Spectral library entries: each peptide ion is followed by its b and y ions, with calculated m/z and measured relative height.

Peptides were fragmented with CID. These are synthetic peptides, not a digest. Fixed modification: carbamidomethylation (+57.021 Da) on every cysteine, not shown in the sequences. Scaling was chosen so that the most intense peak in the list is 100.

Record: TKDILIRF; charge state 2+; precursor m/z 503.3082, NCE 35
166.086 2 y1+
230.150 23 b2+
322.187 12 y2+
345.177 14 b3+
420.769 29 b7++
435.271 16 y3+
452.784 11 y7++
458.261 13 b4+
548.355 30 y4+
571.345 7 b5+
661.440 28 y5+
684.429 6 b6+
776.466 100 y6+
840.530 2 b7+

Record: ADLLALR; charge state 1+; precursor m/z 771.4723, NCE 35
300.155 1 b3+
413.239 2 b4+
484.277 3 b5+
585.408 100 y5+

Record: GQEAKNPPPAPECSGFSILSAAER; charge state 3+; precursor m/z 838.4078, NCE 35
304.162 1 y2+
315.130 1 b3+
363.182 2 b7++
375.199 4 y3+
386.167 2 b4+
446.236 7 y4+
495.754 4 b10++
514.262 4 b5+
533.268 22 y5+
608.801 2 b12++
628.305 22 b6+
646.352 24 y6+
649.314 4 y12++
688.817 4 b13++
713.835 1 y13++
725.358 7 b7+
732.333 7 b14++
759.436 12 y7+
760.844 7 b15++
762.362 100 y14++
797.880 2 y15++
822.410 3 b8+
846.468 23 y8+
877.894 9 b17++
894.933 33 y17++
934.436 18 b18++
943.459 76 y18++
990.500 51 b10+
993.536 10 y9+
1000.481 13 y19++
1034.494 9 b20++
1050.558 14 y10+
1064.528 13 y20++
1070.012 7 b21++
1100.047 15 y21++
1105.531 4 b22++
1137.590 9 y11+
1164.568 18 y22++
1170.052 4 b23++
1216.596 3 b12+
1297.620 5 y12+
1426.663 1 y13+
1523.716 7 y14+

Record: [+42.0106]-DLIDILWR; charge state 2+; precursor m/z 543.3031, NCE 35
175.119 9 y1+
271.129 19 b2+
351.700 2 y5++
361.198 100 y2+
384.213 36 b3+
408.242 26 y6++
464.784 23 y7++
474.282 36 y3+
499.240 22 b4+
587.366 14 y4+
612.324 45 b5+
702.393 90 y5+
725.408 90 b6+
815.477 20 y6+
911.487 15 b7+

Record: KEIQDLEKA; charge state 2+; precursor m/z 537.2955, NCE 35
218.150 26 y2+
258.145 8 b2+
347.193 6 y3+
364.203 2 b6++
371.229 14 b3+
408.727 2 y7++
428.724 6 b7++
460.277 39 y4+
473.248 1 y8++
492.772 96 b8++
499.287 8 b4+
575.304 14 y5+
614.314 45 b5+
703.362 13 y6+
727.398 26 b6+
816.446 39 y7+
856.441 100 b7+
945.489 47 y8+
984.536 4 b8+

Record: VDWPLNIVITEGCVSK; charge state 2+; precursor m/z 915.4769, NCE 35
333.213 1 y3+
401.182 6 b3+
493.244 6 y4+
498.235 3 b4+
550.265 18 y5+
611.319 6 b5+
679.308 17 y6+
715.390 44 y13++
725.362 6 b6+
780.356 52 y7+
808.429 100 y14++
838.446 32 b7+
865.943 2 y15++
893.440 46 y8+
937.514 14 b8+
992.508 76 y9+
1050.598 22 b9+
1105.592 18 y10+
1151.646 5 b10+
1219.635 20 y11+
1280.688 5 b11+
1332.719 6 y12+
1337.710 3 b12+
1429.772 48 y13+
1497.741 2 b13+
1596.809 4 b14+
1683.841 3 b15+

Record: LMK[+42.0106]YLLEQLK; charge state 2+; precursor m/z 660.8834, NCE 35
245.132 6 b2+
260.197 4 y2+
388.255 12 y3+
415.237 58 b3+
517.298 47 y4+
531.289 1 b8++
538.821 84 y8++
578.301 19 b4+
587.831 1 b9++
604.341 24 y9++
630.382 47 y5+
691.385 22 b5+
743.466 43 y6+
804.469 31 b6+
906.529 100 y7+
933.511 15 b7+
1061.570 9 b8+
1076.635 49 y8+
1174.654 21 b9+
1207.676 1 y9+

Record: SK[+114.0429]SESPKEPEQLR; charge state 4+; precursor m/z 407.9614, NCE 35
165.592 3 b2++
175.119 7 y1+
209.108 12 b3++
273.630 19 b4++
288.203 45 y2+
300.503 2 y7+++
317.146 59 b5++
321.682 8 y5++
330.177 20 b2+
332.854 33 y8+++
361.865 10 y9+++
362.180 6 b9+++
365.672 6 b6++
386.203 22 y6++
416.262 100 y3+
417.209 24 b3+
429.719 2 b7++
433.889 24 y11+++
447.881 30 b11+++
450.251 5 y7++
485.576 7 b12+++
494.241 30 b8++
498.777 79 y8++
514.602 3 y12+++
542.293 45 y9++
542.767 57 b9++
545.304 3 y4+
546.252 13 b4+
606.815 40 y10++
633.284 16 b5+
642.357 4 y5+
650.331 4 y11++
671.318 5 b11++

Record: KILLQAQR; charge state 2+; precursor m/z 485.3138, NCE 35
175.119 6 y1+
242.186 8 b2+
303.178 4 y2+
355.270 8 b3+
374.215 13 y3+
421.266 2 y7++
468.354 13 b4+
502.273 29 y4+
596.413 3 b5+
615.357 41 y5+
667.450 2 b6+
728.441 100 y6+
795.509 3 b7+
841.525 46 y7+